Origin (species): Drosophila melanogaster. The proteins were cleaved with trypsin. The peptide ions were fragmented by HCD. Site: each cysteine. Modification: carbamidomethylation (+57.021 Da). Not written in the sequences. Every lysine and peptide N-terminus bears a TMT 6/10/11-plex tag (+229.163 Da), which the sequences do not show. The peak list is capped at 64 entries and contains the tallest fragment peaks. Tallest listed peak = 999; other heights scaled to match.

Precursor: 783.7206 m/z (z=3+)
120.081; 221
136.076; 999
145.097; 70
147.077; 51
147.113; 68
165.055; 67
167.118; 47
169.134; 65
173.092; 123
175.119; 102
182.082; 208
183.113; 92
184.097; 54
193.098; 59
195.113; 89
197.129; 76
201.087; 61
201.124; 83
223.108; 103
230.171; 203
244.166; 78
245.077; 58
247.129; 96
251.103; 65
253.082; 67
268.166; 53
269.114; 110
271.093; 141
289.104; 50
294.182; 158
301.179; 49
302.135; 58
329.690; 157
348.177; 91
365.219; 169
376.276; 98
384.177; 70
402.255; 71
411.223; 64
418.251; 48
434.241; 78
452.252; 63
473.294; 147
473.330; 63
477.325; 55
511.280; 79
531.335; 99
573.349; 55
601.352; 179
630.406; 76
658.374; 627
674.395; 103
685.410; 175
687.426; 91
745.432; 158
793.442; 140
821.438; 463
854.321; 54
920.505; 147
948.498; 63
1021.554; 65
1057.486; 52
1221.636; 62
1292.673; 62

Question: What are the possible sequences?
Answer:
1) TAAQGYVTAEAPPVASYSSSY: 99%

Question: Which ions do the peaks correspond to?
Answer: immonium Y (136.08), b5 (658.37), b6 (821.44), y1 (182.08), whole tag (230.17), b4 (601.35), int(APPV) (365.22), int(PPV) (294.18), b3 (473.29), b7 (920.51), a6 (793.44), int(TA) (173.09), y2 (269.11), int(VT-H2O) (183.11), int(PP) (195.11), int(VT) (201.12), int(PV) (197.13), b2 (402.26), int(TA-CO) (145.10), int(PV-CO) (169.13), b8 (1021.55), y2-H2O (251.10), int(PPVAS) (452.25), b11 (1292.67), b10 (1221.64), int(AE) (201.09), int(TAE) (302.14), int(PVA) (268.17), y10 (1057.49), int(PP-CO) (167.12)